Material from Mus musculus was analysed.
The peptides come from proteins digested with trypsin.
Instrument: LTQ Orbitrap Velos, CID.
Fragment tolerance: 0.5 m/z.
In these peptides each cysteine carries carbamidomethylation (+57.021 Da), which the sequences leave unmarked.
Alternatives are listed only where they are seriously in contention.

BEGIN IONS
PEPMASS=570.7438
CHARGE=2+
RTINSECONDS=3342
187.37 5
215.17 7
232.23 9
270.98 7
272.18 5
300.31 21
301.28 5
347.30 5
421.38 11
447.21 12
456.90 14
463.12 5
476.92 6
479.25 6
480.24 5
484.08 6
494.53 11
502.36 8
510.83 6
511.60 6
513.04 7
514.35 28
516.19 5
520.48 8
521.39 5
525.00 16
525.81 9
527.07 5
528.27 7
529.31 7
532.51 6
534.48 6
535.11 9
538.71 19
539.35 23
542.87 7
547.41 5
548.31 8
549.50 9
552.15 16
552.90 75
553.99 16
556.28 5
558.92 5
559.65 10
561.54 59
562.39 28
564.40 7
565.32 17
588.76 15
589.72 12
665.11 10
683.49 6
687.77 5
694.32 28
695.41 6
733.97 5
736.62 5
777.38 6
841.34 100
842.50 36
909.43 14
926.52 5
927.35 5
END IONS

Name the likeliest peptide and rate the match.
LWM(ox)EAM(ox)DGR
Reliability: 0.99

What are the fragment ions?
| m/z | ion |
|---|---|
| 215.17 | y2-NH3 |
| 232.23 | y2 |
| 300.31 | b2 |
| 347.30 | y3 |
| 421.38 | y7 2+ |
| 447.21 | b3 |
| 514.35 | y8 2+ |
| 548.31 | y5-NH3 or a4 |
| 561.54 | p-H2O 2+ |
| 565.32 | y5 |
| 694.32 | y6 |
| 695.41 | y6 13C |
| 841.34 | y7 |
| 842.50 | y7 13C |
| 909.43 | b7 |

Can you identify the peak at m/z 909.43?
The signal at m/z 909.43 is annotated b7: the first 7 residues (LWMEAMD), charge 1+.

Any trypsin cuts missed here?
None were missed.

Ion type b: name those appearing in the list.
b2, b3 and b7.